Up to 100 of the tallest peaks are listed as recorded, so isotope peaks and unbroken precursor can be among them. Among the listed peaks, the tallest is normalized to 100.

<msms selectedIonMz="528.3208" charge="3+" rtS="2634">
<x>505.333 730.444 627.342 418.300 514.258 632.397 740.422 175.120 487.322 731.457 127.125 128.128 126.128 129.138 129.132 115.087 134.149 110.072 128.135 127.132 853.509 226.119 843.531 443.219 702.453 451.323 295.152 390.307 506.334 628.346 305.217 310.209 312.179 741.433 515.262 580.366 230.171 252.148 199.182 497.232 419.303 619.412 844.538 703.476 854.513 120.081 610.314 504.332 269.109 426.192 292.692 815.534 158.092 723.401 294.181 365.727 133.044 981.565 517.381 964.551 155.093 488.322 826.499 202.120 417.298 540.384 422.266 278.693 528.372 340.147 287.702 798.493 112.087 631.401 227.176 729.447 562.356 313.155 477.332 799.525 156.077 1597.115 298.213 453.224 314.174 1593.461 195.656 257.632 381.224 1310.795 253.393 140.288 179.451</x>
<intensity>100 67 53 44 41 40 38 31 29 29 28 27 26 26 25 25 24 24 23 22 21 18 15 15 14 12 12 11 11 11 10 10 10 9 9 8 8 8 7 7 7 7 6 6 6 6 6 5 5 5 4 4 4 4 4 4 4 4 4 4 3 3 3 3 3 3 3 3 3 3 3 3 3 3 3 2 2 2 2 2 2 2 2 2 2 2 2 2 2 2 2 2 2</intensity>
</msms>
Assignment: [+304.2071]-ISPQLLLAMHR
Confidence: firm, 99%
Other possibilities: none close
Formula: C65[13C]7H124N18[15N]2O17S
Calculated mass: 1581.9350 Da
Mass error: +3.5 ppm
Intensity explained: 78%
Bonds covered: 10 of 10
Precursor neutral mass: 1581.941 Da
Labelled peaks: 110.072 is immonium H, 112.087 is immonium R-NH3, 126.128 is tag reporter, 127.125 is tag reporter, 127.132 is tag reporter, 128.128 is tag reporter, 128.135 is tag reporter, 129.132 is tag reporter, 129.138 is tag reporter, 134.149 is tag reporter, 158.092 is y1-NH3, 175.120 is y1, 199.182 is internal-LL-CO, 226.119 is internal-PQ, 227.176 is internal-LL, 257.632 is y4++, 269.109 is internal-MH, 295.152 is y2-NH3, 298.213 is internal-LLA, 305.217 is cleaved tag, 312.179 is y2, 314.174 is y5++, 340.147 is internal-AMH, 390.307 is a1, 418.300 is b1, 419.303 is b1 M+1, 426.192 is y3-NH3, 443.219 is y3, 477.332 is a2, 487.322 is b2-H2O, 488.322 is b2-H2O M+1, 497.232 is y4-NH3, 505.333 is b2, 506.334 is b2 M+1, 514.258 is y4, 515.262 is y4 M+1, 610.314 is y5-NH3, 627.342 is y5, 628.346 is y5 M+1, 702.453 is a4, 723.401 is y6-NH3, 730.444 is b4, 740.422 is y6, 815.534 is a5, 826.499 is b5-NH3, 843.531 is b5, 844.538 is b5 M+1, 853.509 is y7, 854.513 is y7 M+1, 964.551 is y8-NH3, 981.565 is y8

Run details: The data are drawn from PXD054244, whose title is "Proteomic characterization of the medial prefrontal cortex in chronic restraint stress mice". The sample under study is from Mus musculus. Conditions of this sample: material: medial prefrontal cortex. The peptides result from digestion with trypsin. Measured on Orbitrap Fusion Lumos.